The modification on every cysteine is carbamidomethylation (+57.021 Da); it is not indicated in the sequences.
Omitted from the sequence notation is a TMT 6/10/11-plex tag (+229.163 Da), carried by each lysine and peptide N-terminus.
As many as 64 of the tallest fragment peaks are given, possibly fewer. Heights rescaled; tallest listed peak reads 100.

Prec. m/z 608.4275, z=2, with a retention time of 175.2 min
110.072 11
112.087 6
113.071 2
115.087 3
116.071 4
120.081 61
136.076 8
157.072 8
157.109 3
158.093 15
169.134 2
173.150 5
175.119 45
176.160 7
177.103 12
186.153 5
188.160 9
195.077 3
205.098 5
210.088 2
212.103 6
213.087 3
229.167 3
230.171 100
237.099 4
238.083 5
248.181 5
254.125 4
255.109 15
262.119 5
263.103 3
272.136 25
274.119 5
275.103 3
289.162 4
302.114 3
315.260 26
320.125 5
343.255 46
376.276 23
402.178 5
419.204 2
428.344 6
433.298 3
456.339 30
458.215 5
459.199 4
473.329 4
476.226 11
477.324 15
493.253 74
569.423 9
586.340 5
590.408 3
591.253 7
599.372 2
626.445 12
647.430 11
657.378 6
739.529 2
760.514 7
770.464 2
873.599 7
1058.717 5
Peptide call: LLLGITK
Conf.: confident, 98%
Modifications: only the fixed ones
Calculated mass: 1214.8368 Da
Precursor mass error: +3.0 ppm
Matched intensity: 40%
Cleavages seen: 6 of 6
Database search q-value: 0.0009
Measured neutral mass: 1214.840 Da
Residues the ladder does not order: none
Peaks accounted for:
ion	m/z
y1	376.28
y2	477.32
y3	590.41
y4	647.43
y5	760.51
y6	873.60
b1	343.26
b2	456.34
b3	569.42
b4	626.45
b5	739.53
a1	315.26
a2	428.34
cleaved tag	230.17

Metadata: The proteins were cleaved with trypsin. Mass spectrometer: Q Exactive HF. Fragmentation method: HCD.